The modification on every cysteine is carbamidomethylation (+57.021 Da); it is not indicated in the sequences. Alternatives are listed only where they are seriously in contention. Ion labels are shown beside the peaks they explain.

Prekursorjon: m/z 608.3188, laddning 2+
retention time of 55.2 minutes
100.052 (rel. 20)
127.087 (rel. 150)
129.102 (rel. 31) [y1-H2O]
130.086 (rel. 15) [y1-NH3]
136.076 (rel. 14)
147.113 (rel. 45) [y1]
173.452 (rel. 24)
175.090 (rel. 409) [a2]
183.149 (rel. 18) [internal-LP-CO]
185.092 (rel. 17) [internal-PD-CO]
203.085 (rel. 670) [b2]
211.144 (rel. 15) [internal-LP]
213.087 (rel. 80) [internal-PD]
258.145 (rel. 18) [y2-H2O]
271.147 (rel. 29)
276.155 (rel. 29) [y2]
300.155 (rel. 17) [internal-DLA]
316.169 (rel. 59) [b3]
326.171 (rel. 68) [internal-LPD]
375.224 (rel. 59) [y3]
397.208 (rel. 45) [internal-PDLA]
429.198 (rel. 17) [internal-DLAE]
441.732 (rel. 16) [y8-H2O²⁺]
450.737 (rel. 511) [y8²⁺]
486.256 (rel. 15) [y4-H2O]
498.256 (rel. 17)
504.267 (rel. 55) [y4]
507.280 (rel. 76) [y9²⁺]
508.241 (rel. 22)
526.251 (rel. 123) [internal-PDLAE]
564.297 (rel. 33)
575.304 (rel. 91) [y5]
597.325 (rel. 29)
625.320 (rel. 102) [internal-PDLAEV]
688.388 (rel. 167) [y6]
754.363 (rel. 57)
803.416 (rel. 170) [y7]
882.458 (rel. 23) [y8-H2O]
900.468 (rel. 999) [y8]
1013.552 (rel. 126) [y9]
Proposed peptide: AMLPDLAEVEK (confidence 0.99)
Mods: none; Error: +1.1 ppm; Backbone bonds with an ion: 9 of 10; Protein: 2-oxoglutarate oxidoreductase, alpha subunit (oorA, A0AA86ALL3); Protein's organism: Sulfurospirillum multivorans; Order not shown by the fragments: A1-M2

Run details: Organisms in this study: Sulfurospirillum multivorans and Sulfurospirillum cavolei NBRC 109482. The sample: material: cells; extract: crude extract, short SDS gel cleanup. Enzyme: trypsin. Instrument: Orbitrap Fusion; fragmentation: HCD.